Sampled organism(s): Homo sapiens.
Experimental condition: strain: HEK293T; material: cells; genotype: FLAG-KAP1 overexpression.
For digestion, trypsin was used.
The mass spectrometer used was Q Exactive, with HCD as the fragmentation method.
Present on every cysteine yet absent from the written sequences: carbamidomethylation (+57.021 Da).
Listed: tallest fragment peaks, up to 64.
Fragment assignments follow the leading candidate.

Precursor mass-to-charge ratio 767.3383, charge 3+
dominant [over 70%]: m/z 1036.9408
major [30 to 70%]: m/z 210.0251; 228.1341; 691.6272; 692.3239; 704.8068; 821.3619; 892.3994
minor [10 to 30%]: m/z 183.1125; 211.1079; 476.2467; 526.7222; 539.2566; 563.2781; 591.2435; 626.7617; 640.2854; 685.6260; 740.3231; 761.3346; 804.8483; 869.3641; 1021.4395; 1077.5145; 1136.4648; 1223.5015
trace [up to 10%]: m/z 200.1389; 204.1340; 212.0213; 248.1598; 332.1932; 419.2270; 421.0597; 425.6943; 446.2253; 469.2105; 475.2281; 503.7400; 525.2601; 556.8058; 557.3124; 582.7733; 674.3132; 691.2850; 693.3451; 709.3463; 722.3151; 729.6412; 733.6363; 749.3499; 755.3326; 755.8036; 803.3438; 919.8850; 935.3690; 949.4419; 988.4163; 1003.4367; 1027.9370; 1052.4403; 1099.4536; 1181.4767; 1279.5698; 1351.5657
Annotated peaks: y(2) +GK (204.1340); y(3) +Q (332.1932); y(4) +S (419.2270); y(5) +G (476.2467); y(6) +S (563.2781); y(7) +E (692.3239); y(8) +E (821.3619); y(9) +A (892.3994); y(10) +E (1021.4395); y(11) +D (1136.4648); y(12) +S (1223.5015); y(14) +GA (1351.5657); y(18)++ (919.8850); y(19)++ +H (988.4163); y(20)++ +P (1036.9408); y(20)+++ (691.6272); y(21)+++ +N (729.6412); b(2) +LN (228.1341); b(8) (949.4419); b(8)++ (475.2281); b(9)++ +G (503.7400); b(10) +A (1077.5145); b(10)++ (539.2566); b(11)++ +S (582.7733); b(12) +D (1279.5698); b(12)++ (640.2854); b(13)++ +E (704.8068); b(14)++ +A (740.3231); b(15)++ +E (804.8483); b(16)++ +E (869.3641); y(7)-H2O (674.3132); y(8)-H2O (803.3438); y(10)-H2O (1003.4367); y(20)-H2O++ (1027.9370); b(2)-NH3 (211.1079); a(2) (200.1389); parent-H2O+++ (761.3346)
Best candidate: LNPHRESDGASDEAEESGSQGK
ID confidence: 99%
Other possibilities: none in contention
Chemical formula: C90H142N30O41; Theoretical neutral mass: 2298.9949 Da; Share of listed intensity explained: 72%; Bonds covered: 17 of 21; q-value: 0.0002; Species: Homo sapiens; Neutral mass: 2298.993 Da